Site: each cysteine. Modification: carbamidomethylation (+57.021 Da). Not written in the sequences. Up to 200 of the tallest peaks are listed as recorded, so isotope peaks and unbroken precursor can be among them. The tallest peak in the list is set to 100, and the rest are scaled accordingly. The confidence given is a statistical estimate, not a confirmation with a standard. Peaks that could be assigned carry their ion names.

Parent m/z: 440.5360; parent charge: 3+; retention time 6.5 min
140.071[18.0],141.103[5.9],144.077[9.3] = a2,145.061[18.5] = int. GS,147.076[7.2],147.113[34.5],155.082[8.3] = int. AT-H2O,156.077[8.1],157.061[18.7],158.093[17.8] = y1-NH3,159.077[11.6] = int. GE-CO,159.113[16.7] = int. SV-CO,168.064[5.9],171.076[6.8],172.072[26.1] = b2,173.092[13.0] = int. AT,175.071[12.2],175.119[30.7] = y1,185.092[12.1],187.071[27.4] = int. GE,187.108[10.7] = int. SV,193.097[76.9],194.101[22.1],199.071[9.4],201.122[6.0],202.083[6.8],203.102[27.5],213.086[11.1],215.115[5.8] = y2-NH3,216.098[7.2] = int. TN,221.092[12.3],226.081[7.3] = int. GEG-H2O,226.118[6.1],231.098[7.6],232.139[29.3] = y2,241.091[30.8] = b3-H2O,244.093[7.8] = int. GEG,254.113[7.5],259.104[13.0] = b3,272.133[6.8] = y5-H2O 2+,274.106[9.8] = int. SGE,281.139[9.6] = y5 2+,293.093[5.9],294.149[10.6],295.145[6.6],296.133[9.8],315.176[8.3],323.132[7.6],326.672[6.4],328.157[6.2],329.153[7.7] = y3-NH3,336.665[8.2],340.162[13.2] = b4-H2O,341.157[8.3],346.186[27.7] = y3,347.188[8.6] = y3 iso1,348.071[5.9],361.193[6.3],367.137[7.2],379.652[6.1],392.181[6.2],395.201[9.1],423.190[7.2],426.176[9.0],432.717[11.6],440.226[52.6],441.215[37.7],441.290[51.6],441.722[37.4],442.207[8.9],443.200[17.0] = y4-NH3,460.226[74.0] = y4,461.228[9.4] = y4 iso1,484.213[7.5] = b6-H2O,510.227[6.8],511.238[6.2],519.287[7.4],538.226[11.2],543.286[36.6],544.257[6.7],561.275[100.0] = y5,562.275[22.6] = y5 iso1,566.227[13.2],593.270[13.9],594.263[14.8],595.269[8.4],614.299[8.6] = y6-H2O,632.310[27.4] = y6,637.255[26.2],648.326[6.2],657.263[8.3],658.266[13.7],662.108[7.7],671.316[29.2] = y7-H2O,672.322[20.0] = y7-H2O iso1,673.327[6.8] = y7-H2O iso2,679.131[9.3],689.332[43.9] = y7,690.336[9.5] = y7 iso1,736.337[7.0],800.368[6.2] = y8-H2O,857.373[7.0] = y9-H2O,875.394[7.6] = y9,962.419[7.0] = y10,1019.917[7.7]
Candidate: NGSVSGEGATNNGR (99%)
Theoretical neutral mass: 1318.5862 Da; Error: +0.0 ppm; Intensity explained: 47%; Backbone bonds with an ion: 11 of 13; Order not shown by the fragments: N1-G2, G6-E7

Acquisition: Protein cleavage by trypsin. The spectra come from Orbitrap Exploris 240, and fragmentation was by HCD.